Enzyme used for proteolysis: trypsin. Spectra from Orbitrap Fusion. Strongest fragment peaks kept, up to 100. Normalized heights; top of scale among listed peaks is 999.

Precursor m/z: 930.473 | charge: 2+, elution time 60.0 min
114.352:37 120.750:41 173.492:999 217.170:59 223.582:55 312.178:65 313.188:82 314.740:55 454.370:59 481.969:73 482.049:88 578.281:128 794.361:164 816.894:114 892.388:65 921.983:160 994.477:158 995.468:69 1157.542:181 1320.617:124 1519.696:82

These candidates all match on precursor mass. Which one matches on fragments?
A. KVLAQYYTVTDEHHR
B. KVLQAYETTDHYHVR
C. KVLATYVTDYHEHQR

Answer: A, KVLAQYYTVTDEHHR.

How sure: 99%
Ion assignments:
| m/z | ion |
|---|---|
| 312.178 | y2 |
| 313.188 | internal LAQ |
| 578.281 | y4 |
| 794.361 | y6 |
| 816.894 | y13^2 |
| 994.477 | y8 |
| 1157.542 | y9 |
| 1320.617 | y10 |
| 1519.696 | y12 |